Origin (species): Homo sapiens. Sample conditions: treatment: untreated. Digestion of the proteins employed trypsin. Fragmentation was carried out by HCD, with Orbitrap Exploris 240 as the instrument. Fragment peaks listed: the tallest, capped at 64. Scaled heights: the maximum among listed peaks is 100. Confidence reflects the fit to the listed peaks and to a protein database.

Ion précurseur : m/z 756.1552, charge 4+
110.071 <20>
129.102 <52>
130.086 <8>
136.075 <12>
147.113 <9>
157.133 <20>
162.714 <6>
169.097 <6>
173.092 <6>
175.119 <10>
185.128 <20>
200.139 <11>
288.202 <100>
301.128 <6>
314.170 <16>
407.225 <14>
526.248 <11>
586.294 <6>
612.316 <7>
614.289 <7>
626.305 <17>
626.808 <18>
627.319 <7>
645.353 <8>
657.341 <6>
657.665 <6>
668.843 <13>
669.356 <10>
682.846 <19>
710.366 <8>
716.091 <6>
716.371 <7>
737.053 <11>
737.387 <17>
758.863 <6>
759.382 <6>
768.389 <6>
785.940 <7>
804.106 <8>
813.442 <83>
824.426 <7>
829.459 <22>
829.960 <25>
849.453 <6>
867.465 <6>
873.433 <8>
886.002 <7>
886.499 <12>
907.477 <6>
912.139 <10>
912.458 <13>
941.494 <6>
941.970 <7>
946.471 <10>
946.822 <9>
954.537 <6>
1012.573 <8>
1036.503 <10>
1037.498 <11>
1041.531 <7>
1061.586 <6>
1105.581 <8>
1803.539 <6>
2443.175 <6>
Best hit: LAEYHAKATEHLSTLSEKAKPALEDLR
Certainty: high, 90%
Lower-ranked matches: none
Mods: none | Precursor mass error: -0.5 ppm | Intensity explained: 65% | Backbone bonds with an ion: 12 of 26 | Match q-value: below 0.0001 | Protein: Apolipoprotein A-I (APOA1, P02647) | Position in protein: 213-239 | Order not fixed by the main ion series: L1-A2, Y4-H5, A6-E10, T14-K18, A19-K20, P21-A22, L23-D25
Fragment assignments: 175.12 [y1], 288.20 [y2], 645.35 [y5], 813.44 [y7], 407.23 [y7++], 1012.57 [y9], 785.94 [y14++], 829.46 [y15++], 886.00 [y16++], 954.54 [y17++], 185.13 [b2], 314.17 [b3], 614.29 [b5], 626.31 [b11++], 682.85 [b12++], 737.05 [b20+++], 912.14 [b25+++], 768.39 [b14-NH3++], 824.43 [b15-H2O++], 157.13 [a2], 586.29 [a5], 169.10 [PA internal], 173.09 [AT internal], 200.14 [AK internal], 301.13 [YH internal], 526.25 [PALED internal], 110.07 [imm. H], 136.08 [imm. Y], 626.81 [b11++ isotope], 737.39 [b20+++ isotope], 829.96 [y15++ isotope], 886.50 [y16++ isotope]